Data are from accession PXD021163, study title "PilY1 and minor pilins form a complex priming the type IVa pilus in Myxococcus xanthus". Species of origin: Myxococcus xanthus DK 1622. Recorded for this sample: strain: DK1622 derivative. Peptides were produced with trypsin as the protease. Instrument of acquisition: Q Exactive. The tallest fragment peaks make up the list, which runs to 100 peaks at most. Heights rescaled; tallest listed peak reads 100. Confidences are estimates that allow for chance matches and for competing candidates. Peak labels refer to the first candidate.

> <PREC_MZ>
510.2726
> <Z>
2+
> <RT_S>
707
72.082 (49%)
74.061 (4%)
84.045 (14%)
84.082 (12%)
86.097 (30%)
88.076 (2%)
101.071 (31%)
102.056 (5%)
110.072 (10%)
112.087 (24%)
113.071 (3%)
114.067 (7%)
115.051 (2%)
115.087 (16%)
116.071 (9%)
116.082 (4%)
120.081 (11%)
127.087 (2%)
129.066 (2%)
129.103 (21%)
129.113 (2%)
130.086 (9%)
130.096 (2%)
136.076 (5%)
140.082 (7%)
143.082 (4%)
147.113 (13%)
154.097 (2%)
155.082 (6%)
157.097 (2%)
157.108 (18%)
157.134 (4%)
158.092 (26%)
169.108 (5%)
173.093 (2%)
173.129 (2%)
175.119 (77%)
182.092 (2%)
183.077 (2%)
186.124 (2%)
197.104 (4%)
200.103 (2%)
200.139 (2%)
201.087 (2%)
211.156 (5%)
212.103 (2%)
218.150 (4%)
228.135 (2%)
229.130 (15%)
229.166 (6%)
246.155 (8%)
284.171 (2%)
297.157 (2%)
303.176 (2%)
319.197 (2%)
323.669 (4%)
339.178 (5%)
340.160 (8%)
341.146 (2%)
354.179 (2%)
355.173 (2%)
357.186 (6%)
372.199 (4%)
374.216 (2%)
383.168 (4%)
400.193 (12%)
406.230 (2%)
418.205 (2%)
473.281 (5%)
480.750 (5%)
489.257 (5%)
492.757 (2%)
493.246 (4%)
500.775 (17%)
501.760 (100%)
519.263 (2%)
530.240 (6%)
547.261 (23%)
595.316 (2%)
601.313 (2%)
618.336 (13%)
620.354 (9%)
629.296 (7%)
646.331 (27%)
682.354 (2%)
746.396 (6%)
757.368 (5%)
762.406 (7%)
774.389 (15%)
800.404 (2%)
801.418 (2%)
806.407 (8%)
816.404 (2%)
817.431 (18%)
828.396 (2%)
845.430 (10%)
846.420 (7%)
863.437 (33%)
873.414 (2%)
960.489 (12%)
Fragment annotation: 72.082: imm V | 84.045: imm E-H2O | 101.071: imm Q | 102.056: imm E | 112.087: imm R-NH3 | 115.051: GG internal | 120.081: imm F | 129.113: a1 | 157.108: y1-H2O | 158.092: y1-NH3 | 175.119: y1 | 197.104: b2-NH3 | 200.103: QA internal | 200.139: VQ-CO internal | 228.135: VQ internal | 229.130: y2-NH3 | 246.155: y2 | 323.669: b6²⁺ | 357.186: y3-NH3 | 372.199: a4 | 374.216: y3 | 383.168: b4-NH3 | 400.193: b4 | 473.281: y4 | 501.760: precursor-NH3²⁺ | 530.240: b5-NH3 | 547.261: b5 | 618.336: a6 | 620.354: y5 | 629.296: b6-NH3 | 646.331: b6 | 746.396: a7 | 757.368: b7-NH3 | 774.389: b7 | 806.407: y7 | 817.431: a8 | 828.396: b8-NH3 | 845.430: b8 | 846.420: y8-NH3 | 863.437: y8
Assignment: RGGEFVQAR
Assignment confidence: confident, 99%
Modified residues: none
Mass error: -0.2 ppm
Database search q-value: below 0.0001
Protein match: DNA-directed RNA polymerase subunit beta (rpoB, Q1D7U3)
Order not shown by the fragments: G3-E4